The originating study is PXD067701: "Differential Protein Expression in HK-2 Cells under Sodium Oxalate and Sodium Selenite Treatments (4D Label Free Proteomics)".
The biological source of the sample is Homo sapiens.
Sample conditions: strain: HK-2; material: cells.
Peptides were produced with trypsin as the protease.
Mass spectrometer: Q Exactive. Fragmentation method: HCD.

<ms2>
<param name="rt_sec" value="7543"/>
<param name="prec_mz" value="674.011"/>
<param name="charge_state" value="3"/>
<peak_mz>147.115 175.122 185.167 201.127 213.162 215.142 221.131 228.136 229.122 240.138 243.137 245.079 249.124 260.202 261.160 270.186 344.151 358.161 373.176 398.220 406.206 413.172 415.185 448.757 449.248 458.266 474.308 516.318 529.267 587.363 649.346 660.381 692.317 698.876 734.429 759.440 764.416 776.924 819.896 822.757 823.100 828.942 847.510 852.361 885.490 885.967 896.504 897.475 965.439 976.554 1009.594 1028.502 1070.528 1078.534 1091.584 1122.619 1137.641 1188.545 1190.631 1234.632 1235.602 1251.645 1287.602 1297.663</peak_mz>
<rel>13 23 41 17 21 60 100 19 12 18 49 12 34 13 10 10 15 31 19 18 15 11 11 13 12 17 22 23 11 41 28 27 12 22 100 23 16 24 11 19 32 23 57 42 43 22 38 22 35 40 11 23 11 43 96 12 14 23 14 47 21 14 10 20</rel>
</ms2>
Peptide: LEDLDSLGVLIC(cam)YMHNK (confident)
Chemical formula: C88H142N22O28S2 | Calculated mass: 2018.9805 Da | Matched intensity: 22% | Bonds covered: 11 of 16 | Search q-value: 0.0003 | Measured neutral mass: 2019.011 Da | Termini: one end was not made by the enzyme | Order taken from the database: L1-E2, L4-L7, G8-V9
Ions assigned: 215.14 is a2, 243.14 is b2, 1234.63 is y10, 1078.53 is y8, 852.36 is y6, 965.44 is y7, 358.16 is b3, 398.22 is y3, 147.12 is y1, 692.32 is y5, 529.27 is y4, 261.16 is y2